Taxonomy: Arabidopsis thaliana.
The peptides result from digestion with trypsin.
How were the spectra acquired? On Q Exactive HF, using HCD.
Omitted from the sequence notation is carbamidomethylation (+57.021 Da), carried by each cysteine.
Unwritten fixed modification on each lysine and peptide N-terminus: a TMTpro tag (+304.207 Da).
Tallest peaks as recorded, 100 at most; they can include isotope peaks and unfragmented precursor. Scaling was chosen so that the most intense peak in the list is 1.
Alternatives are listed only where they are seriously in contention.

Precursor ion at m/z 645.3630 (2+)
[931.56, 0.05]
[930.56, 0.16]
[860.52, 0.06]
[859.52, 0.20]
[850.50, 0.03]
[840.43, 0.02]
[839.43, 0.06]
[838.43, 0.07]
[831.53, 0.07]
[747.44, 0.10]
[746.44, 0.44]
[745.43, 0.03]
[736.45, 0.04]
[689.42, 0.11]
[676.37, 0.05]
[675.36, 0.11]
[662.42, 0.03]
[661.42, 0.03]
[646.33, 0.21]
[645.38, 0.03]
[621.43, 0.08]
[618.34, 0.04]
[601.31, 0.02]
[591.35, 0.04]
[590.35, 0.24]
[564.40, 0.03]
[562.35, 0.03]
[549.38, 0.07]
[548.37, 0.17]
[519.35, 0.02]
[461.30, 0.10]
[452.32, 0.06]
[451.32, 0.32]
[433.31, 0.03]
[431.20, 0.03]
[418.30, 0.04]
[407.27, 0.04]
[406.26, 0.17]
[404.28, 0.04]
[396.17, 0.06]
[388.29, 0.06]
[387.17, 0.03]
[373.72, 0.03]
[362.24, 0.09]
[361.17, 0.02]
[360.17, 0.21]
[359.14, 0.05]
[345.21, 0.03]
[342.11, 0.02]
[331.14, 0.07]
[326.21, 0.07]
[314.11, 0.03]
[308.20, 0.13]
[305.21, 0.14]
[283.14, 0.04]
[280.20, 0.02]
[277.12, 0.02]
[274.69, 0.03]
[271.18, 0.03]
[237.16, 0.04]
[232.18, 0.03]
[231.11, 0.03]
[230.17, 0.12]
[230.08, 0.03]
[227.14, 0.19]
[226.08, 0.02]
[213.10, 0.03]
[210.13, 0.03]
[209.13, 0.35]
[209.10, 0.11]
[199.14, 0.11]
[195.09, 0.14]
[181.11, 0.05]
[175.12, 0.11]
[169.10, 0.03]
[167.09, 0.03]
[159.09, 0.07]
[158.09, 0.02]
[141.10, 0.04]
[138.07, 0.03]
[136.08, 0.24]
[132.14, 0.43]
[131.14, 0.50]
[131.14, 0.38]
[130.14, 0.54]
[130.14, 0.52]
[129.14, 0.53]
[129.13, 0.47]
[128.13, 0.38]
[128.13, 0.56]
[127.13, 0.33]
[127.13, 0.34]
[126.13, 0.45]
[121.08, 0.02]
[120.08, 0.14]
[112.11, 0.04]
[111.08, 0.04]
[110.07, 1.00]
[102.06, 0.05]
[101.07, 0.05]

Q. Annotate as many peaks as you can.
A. 102.06 [immonium E], 110.07 [immonium H], 111.08 [immonium H iso1], 120.08 [immonium F], 121.08 [immonium F iso1], 126.13 [tag reporter], 127.13 [tag reporter], 127.13 [tag reporter], 128.13 [tag reporter], 128.13 [tag reporter], 129.13 [tag reporter], 129.14 [tag reporter], 130.14 [tag reporter], 130.14 [tag reporter], 131.14 [tag reporter], 131.14 [tag reporter], 132.14 [tag reporter], 305.21 [intact tag], 360.17 [y3+], 361.17 [y3+ iso1], 362.24 [b1+], 431.20 [y4+], 433.31 [a2+], 461.30 [b2+], 562.35 [a3+], 590.35 [b3+], 591.35 [b3+ iso1], 601.31 [y6+], 661.42 [a4+], 689.42 [b4+], 746.44 [b5+], 747.44 [b5+ iso1], 831.53 [a6+], 859.52 [b6+], 860.52 [b6+ iso1], 930.56 [b7+], 931.56 [b7+ iso1]

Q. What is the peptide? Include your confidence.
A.
1) GVEVGLAHGF (prob. 0.99)

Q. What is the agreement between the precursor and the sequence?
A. Calculated m/z 645.3623 implies an error of +1.1 ppm.

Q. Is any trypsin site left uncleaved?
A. It has none.